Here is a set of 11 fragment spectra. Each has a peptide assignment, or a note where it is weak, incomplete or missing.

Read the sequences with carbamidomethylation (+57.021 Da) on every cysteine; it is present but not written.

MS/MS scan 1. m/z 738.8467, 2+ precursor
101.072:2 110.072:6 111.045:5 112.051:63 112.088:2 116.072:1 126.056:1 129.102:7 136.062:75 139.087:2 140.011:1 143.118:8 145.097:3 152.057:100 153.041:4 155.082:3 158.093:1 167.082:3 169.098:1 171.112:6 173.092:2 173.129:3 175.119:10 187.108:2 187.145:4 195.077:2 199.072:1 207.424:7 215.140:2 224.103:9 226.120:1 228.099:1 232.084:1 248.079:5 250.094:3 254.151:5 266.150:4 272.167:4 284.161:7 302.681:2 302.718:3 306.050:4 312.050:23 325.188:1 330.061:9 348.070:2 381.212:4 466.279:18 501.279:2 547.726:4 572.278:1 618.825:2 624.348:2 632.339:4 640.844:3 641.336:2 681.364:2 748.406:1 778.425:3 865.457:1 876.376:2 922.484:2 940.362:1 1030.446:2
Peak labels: 112.088 [imm. R-NH3], 143.118 [a2], 158.093 [y1-NH3], 171.112 [b2], 175.119 [y1], 254.151 [b3-H2O], 272.167 [y2], 325.188 [b4-H2O], 466.279 [y4], 778.425 [y8-H3PO4], 865.457 [y9-H3PO4], 922.484 [y10-H3PO4]
Proposed peptide: AVTANGSGSVS[+79.9663]PPPR
Match confidence: favoured, 65%
Other possibilities: AVTANGSGS[+79.9663]VSPPPR (outside chance, 15%); AVTANGS[+79.9663]GSVSPPPR (outside chance, 5%)
The fragments leave the site open.
Organism: Neurospora crassa

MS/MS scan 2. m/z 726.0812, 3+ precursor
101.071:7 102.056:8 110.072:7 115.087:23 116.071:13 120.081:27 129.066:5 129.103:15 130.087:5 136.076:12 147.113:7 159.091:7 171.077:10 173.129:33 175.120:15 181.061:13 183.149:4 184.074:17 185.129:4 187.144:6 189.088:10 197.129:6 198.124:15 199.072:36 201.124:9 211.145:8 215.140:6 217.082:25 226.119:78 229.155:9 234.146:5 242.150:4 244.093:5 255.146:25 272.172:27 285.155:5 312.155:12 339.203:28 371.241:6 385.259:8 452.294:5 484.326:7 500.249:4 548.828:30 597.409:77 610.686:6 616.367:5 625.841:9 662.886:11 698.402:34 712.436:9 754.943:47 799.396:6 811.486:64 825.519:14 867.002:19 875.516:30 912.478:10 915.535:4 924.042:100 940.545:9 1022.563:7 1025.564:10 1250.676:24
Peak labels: 101.071 [imm. Q], 102.056 [a1], 173.129 [internal-SI-CO], 175.120 [y1], 183.149 [internal-IP-CO], 185.129 [internal-LA], 189.088 [a2], 198.124 [internal-PQ-CO], 199.072 [b2-H2O], 201.124 [internal-SI], 211.145 [internal-IP], 217.082 [b2], 226.119 [internal-PQ], 242.150 [internal-QL], 255.146 [y2-NH3], 272.172 [y2], 312.155 [b3-H2O], 339.203 [internal-IPQ], 385.259 [y3], 484.326 [y4], 500.249 [internal-LDRD], 548.828 [y9++], 597.409 [y5], 616.367 [y16+++], 662.886 [y11++], 698.402 [y12++], 712.436 [y6], 754.943 [y13++], 811.486 [y14++], 825.519 [y7], 867.002 [y15-NH3++], 875.516 [y15++], 915.535 [y16-NH3++], 924.042 [y16++], 940.545 [y8]
Proposed peptide: ESIPQLLALDRDIDLVIPR
Match confidence: secure, 99%
Elemental formula: C97H166N26O30
Share of listed intensity explained: 74%
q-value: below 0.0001
Organism: Neurospora crassa
Order taken from the database: E1-S2, L9-D10

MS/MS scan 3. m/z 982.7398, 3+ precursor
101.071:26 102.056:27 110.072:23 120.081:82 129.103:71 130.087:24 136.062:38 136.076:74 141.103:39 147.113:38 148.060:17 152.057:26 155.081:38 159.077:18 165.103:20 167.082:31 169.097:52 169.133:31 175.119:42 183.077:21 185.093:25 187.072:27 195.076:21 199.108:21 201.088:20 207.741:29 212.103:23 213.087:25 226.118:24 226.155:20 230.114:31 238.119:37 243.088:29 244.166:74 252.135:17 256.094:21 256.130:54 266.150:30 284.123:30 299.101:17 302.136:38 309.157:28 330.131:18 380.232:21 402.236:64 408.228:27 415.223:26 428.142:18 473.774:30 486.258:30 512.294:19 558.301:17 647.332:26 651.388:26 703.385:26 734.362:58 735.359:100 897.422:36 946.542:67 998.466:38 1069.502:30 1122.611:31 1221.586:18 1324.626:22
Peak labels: 101.071 [imm. Q], 102.056 [imm. E], 110.072 [imm. H], 120.081 [imm. F], 129.103 [y1-H2O], 130.087 [y1-NH3], 147.113 [y1], 299.101 [b4-H2O], 402.236 [y4], 428.142 [b5-H2O], 735.359 [y14++]
Proposed peptide: DGSGEDTAS[+79.9663]IDSDFPPTHSDFSQAPSAK
Match confidence: outside chance, 20%
Other possibilities: DGS[+79.9663]GEDTASIDSDFPPTHSDFSQAPSAK (outside chance, 15%); DGSGEDTASIDS[+79.9663]DFPPTHSDFSQAPSAK (outside chance, 10%); DGSGEDT[+79.9663]ASIDSDFPPTHSDFSQAPSAK (outside chance, 5%)
The fragments leave the site open.

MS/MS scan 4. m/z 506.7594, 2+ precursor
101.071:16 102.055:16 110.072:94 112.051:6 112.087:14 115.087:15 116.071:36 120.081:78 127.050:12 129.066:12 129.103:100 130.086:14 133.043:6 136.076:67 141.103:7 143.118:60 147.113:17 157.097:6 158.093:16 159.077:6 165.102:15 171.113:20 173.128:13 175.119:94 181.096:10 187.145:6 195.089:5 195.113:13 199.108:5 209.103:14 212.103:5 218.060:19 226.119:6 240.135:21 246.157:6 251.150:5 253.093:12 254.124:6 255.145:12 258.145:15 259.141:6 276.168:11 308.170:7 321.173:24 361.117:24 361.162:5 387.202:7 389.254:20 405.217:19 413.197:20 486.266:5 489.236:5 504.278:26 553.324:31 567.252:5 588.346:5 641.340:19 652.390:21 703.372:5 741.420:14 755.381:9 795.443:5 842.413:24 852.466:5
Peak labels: 110.072 [imm. H], 112.087 [imm. R-NH3], 143.118 [a2], 158.093 [y1-NH3], 171.113 [b2], 175.119 [y1], 240.135 [b3-H2O], 258.145 [b3], 259.141 [y2-NH3], 276.168 [y2], 321.173 [y5++], 389.254 [y3], 413.197 [y7-NH3++], 486.266 [y4-H2O], 504.278 [y4], 641.340 [y5], 755.381 [y6], 842.413 [y7]
Proposed peptide: GLSNHDLTR
Match confidence: secure, 99%
Elemental formula: C41H69N15O15
Share of listed intensity explained: 41%
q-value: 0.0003
Organism: Neurospora crassa
Order taken from the database: G1-L2

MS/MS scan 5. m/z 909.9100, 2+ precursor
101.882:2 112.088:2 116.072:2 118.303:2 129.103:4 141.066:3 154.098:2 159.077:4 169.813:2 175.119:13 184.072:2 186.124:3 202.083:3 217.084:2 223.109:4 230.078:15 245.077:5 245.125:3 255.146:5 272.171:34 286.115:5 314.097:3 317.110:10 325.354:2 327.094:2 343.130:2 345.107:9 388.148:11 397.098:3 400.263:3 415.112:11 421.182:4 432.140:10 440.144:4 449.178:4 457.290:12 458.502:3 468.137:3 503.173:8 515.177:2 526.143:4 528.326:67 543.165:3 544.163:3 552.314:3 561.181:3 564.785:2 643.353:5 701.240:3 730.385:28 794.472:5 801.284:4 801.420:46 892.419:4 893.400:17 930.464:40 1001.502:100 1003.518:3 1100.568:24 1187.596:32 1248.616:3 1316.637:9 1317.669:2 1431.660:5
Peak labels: 112.088 [imm. R-NH3], 141.066 [b2-H2O], 159.077 [b2], 175.119 [y1], 184.072 [internal-SN-H2O], 186.124 [internal-GK], 202.083 [internal-SN], 217.084 [internal-ES], 230.078 [internal-ND], 245.077 [internal-DE], 245.125 [a3], 255.146 [y2-NH3], 272.171 [y2], 317.110 [internal-SND], 345.107 [internal-NDD], 388.148 [b4], 400.263 [y3], 457.290 [y4], 503.173 [b5], 528.326 [y5], 643.353 [y6], 701.240 [b7-H2O], 730.385 [y7], 801.284 [b8-NH3], 801.420 [y8], 930.464 [y9], 1001.502 [y10], 1100.568 [y11], 1187.596 [y12], 1316.637 [y13], 1431.660 [y14]
Proposed peptide: ASNDDESVAEASDAGKPR
Match confidence: secure, 99%
Elemental formula: C71H115N23O33
Share of listed intensity explained: 80%
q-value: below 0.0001
Organism: Neurospora crassa
Order taken from the database: A1-S2, N3-D4

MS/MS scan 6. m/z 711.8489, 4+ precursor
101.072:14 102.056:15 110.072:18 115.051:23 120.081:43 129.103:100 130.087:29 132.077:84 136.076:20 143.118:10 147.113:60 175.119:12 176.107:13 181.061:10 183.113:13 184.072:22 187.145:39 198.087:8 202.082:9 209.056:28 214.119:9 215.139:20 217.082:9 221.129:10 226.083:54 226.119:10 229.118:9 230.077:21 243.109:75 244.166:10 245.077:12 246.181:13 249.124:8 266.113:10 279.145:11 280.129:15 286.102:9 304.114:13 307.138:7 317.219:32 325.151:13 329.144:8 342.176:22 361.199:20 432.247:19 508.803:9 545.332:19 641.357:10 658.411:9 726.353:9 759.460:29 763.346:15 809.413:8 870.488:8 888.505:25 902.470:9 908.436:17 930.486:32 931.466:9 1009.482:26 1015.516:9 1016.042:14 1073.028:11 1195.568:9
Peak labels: 101.072 [imm. Q], 102.056 [imm. E], 129.103 [y1-H2O], 130.087 [y1-NH3], 147.113 [y1], 226.083 [b2-NH3], 243.109 [b2], 246.181 [y2], 317.219 [y3], 325.151 [b3-NH3], 329.144 [internal-VND], 342.176 [b3], 432.247 [y4], 508.803 [y9++], 545.332 [y5], 658.411 [y6], 759.460 [y7], 809.413 [y14++], 870.488 [y8-H2O], 888.505 [y8], 930.486 [y17++]
Proposed peptide: NQVNDEDGLGGKIDEEDKETILDAVK
Match confidence: secure, 99%
Elemental formula: C118H194N32O49
Share of listed intensity explained: 46%
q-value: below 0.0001
Organism: Neurospora crassa
Order taken from the database: N1-Q2, N4-L9, G10-K12, I13-D17

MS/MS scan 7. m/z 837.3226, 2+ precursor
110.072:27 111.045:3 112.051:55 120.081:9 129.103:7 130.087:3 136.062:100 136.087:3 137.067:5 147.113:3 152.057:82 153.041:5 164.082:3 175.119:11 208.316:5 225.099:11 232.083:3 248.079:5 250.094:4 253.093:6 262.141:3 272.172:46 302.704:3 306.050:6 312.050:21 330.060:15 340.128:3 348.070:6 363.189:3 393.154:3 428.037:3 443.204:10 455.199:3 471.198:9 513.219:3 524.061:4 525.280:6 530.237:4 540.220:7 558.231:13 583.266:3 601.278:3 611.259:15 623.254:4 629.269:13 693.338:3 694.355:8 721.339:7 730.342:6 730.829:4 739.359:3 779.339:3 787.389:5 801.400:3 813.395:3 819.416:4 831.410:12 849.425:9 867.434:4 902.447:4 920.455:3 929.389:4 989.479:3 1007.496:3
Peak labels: 110.072 [imm. H], 120.081 [imm. F], 175.119 [y1], 272.172 [y2], 340.128 [internal-DHS], 443.204 [a4], 471.198 [b4], 525.280 [y5-H3PO4], 530.237 [a5], 540.220 [b5-H2O], 558.231 [b5], 611.259 [b6-H2O], 623.254 [y5], 629.269 [b6]
Proposed peptide: AFDHSAPSS[+79.9663]APSS[+79.9663]PR
Match confidence: uncertain, 40%
Other possibilities: AFDHSAPS[+79.9663]SAPSS[+79.9663]PR (uncertain, 40%); AFDHS[+79.9663]APSSAPSS[+79.9663]PR (outside chance, 5%)
The fragments leave the site open.
Organism: Neurospora crassa

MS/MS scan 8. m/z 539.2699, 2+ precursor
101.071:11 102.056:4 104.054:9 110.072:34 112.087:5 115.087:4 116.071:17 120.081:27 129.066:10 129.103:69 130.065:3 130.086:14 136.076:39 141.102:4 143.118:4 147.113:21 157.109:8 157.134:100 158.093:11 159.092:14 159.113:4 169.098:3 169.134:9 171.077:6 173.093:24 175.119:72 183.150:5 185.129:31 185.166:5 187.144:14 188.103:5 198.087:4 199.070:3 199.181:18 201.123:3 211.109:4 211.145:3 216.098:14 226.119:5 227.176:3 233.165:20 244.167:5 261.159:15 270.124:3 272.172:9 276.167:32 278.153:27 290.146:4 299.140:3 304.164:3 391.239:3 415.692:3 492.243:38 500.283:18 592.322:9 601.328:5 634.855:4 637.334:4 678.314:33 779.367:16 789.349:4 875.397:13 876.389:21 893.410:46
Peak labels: 102.056 [imm. E], 112.087 [imm. R-NH3], 157.109 [y1-H2O], 157.134 [a2], 158.093 [y1-NH3], 159.092 [imm. W], 175.119 [y1], 185.129 [b2], 188.103 [internal-NT-CO], 198.087 [internal-NT-H2O], 216.098 [internal-NT], 276.167 [y2], 492.243 [y4], 678.314 [y5], 779.367 [y6], 875.397 [y7-H2O], 876.389 [y7-NH3], 893.410 [y7]
Proposed peptide: AINTWSETR
Match confidence: secure, 99%
Elemental formula: C46H72N14O16
Share of listed intensity explained: 48%
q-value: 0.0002
Organism: Neurospora crassa
Order taken from the database: A1-I2, S6-E7

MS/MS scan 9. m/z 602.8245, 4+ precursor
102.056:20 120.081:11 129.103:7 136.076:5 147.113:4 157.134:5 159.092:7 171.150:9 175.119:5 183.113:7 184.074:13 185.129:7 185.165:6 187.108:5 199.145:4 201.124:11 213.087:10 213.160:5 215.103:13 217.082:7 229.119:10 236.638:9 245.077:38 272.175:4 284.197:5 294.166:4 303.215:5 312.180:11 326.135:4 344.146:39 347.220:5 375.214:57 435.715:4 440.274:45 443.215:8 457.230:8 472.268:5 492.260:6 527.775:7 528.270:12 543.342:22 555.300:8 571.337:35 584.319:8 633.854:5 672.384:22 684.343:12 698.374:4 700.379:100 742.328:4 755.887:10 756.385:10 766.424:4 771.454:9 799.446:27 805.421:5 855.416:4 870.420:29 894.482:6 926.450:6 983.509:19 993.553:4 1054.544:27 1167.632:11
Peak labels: 102.056 [imm. E], 120.081 [imm. F], 129.103 [y1-H2O], 147.113 [y1], 157.134 [internal-IA-CO], 159.092 [imm. W], 171.150 [internal-VV-CO], 185.129 [internal-IA], 185.165 [internal-VI-CO], 187.108 [internal-VD-CO], 199.145 [internal-VV], 201.124 [internal-VE-CO], 213.160 [internal-VI], 215.103 [internal-VD], 217.082 [internal-DE-CO], 229.119 [internal-VE], 236.638 [b4++], 245.077 [internal-DE], 284.197 [internal-VIA], 294.166 [internal-HR], 303.215 [y2], 326.135 [internal-VDE-H2O], 344.146 [internal-VDE], 347.220 [a3], 375.214 [b3], 435.715 [y6++], 440.274 [y3], 443.215 [internal-EVVD], 457.230 [internal-DEVI], 472.268 [b4], 492.260 [y7++], 527.775 [y8++], 543.342 [a5], 555.300 [y4], 571.337 [b5], 584.319 [y9++], 633.854 [y10++], 672.384 [a6], 684.343 [y5], 698.374 [y11++], 700.379 [b6], 755.887 [y12++], 756.385 [y12++ isotope], 771.454 [a7], 799.446 [b7], 805.421 [y13++], 870.420 [y6], 983.509 [y7], 1054.544 [y8], 1167.632 [y9]
Proposed peptide: RFAPVEVVDEVIALWEDHRK
Match confidence: secure, 99%
Elemental formula: C110H170N30O31
Share of listed intensity explained: 89%
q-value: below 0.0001
Organism: Neurospora crassa
Order taken from the database: R1-A3

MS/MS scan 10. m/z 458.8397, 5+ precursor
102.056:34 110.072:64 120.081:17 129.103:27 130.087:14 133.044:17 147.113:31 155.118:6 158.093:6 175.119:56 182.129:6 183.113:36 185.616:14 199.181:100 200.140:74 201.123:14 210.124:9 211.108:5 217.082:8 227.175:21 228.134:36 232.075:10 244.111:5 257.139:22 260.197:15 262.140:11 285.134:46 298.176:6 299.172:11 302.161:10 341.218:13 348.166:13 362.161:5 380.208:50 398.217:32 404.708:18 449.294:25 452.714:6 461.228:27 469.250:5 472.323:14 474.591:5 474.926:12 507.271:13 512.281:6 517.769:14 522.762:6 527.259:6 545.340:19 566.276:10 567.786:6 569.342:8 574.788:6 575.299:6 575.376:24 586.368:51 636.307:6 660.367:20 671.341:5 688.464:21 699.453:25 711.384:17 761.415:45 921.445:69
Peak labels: 102.056 [imm. E], 110.072 [imm. H], 120.081 [imm. F], 158.093 [y1-NH3], 175.119 [y1], 257.139 [a2], 285.134 [b2], 299.172 [internal-INA], 380.208 [b3-H2O], 398.217 [b3], 472.323 [y4], 474.591 [y12+++], 512.281 [y13+++], 527.259 [b4], 566.276 [b5-H2O], 569.342 [y5-NH3], 586.368 [y5], 699.453 [y6], 711.384 [y12++]
Proposed peptide: HFIEGGDLGNREEHINALIR
Match confidence: probable, 90%
Elemental formula: C99H156N32O31
Share of listed intensity explained: 36%
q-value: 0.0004
Organism: Neurospora crassa
Order taken from the database: H1-F2, G5-D7, G9-H14, A17-I19

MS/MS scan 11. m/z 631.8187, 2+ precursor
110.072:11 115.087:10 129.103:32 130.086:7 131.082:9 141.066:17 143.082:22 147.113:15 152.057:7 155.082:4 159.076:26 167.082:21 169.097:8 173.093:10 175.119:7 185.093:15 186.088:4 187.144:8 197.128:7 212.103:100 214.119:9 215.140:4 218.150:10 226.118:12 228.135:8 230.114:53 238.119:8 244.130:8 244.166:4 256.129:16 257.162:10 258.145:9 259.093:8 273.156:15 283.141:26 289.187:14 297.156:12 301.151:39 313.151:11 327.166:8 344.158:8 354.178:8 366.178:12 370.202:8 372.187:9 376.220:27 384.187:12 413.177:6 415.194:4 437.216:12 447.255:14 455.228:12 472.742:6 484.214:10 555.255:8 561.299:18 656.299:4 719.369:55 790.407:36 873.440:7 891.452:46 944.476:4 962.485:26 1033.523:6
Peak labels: 115.087 [internal-AA-CO], 129.103 [y1-H2O], 130.086 [y1-NH3], 131.082 [a2], 141.066 [b2-H2O], 143.082 [internal-AA], 147.113 [y1], 155.082 [internal-AT-H2O], 159.076 [b2], 173.093 [internal-AT], 186.088 [internal-AN], 212.103 [b3-H2O], 214.119 [internal-AAA], 218.150 [y2], 226.118 [internal-AAT-H2O], 230.114 [b3], 244.130 [internal-AAT], 273.156 [a4], 283.141 [b4-H2O], 289.187 [y3], 301.151 [b4], 344.158 [internal-ASAN], 354.178 [b5-H2O], 372.187 [b5], 376.220 [y4], 447.255 [y5], 455.228 [b6-H2O], 472.742 [y11-H2O++], 561.299 [y6], 719.369 [y8], 790.407 [y9], 873.440 [y10-H2O], 891.452 [y10], 944.476 [y11-H2O], 962.485 [y11], 1033.523 [y12]
Proposed peptide: ASAAATASANASAAK
Match confidence: secure, 99%
Elemental formula: C50H87N17O21
Share of listed intensity explained: 74%
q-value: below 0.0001
Organism: Neurospora crassa
Order taken from the database: A1-S2, S8-A9

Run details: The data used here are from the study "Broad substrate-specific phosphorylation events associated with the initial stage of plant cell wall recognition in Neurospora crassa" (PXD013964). Origin (species): Neurospora crassa. Proteolytic enzyme: trypsin. MS instrument: Q Exactive.